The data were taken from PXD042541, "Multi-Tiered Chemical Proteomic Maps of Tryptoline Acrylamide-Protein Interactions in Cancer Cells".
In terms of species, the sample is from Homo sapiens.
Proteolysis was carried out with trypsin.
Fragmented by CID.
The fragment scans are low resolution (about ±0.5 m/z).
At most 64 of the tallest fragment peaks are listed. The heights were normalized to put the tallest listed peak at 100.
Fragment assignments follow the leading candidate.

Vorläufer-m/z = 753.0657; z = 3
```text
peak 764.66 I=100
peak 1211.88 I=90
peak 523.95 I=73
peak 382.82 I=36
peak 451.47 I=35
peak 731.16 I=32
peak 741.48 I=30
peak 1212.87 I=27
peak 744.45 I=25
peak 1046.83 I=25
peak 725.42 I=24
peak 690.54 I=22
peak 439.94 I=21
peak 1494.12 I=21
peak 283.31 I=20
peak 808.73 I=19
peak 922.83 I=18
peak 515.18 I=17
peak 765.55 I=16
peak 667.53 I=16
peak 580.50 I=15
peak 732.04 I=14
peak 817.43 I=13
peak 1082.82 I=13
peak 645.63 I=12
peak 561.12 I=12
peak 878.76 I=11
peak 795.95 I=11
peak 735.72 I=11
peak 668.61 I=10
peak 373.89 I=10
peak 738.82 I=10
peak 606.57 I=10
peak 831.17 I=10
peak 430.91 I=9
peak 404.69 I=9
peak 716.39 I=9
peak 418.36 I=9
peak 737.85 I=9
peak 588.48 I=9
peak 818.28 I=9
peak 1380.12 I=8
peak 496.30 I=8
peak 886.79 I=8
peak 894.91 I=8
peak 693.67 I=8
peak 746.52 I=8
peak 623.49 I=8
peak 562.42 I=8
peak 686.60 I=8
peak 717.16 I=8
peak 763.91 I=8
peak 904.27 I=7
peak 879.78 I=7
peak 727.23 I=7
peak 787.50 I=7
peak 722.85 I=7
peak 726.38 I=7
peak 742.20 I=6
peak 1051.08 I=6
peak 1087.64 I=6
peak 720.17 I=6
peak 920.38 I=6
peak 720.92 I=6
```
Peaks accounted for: 451.47 (y1); 580.50 (y2); 667.53 (y3); 764.66 (y4); 382.82 (y4^2+); 878.76 (y5); 439.94 (y5^2+); 1046.83 (y7); 523.95 (y7^2+); 588.48 (y8^2+); 725.42 (y10^2+); 418.36 (b1); 645.63 (b3); 808.73 (b4); 922.83 (b5); 1082.82 (b6); 1211.88 (b7); 606.57 (b7^2+); 690.54 (b9^2+); 1494.12 (b10); 795.95 (b11^2+); 904.27 (b13^2+); 562.42 (y2-H2O); 746.52 (y4-H2O); 515.18 (y7-H2O^2+); 738.82 (b10-H2O^2+); 765.55 (y4 iso1); 879.78 (y5 iso1); 1212.87 (b7 iso1)
Matches:
1) (tmtpro)-INIYNC(cam)EPANPSEK(tmtpro) (prob. 99%)
Theoretical neutral mass: 2256.1706 Da
Mass error: +2.1 ppm
Matched intensity: 65%
Bonds covered: 11 of 13
Protein match: B-lymphocyte antigen CD20 (MS4A1, P11836)
Residues: 162-175
Organism: Homo sapiens
Precursor neutral mass: 2256.175 Da
Termini: one end was not made by the enzyme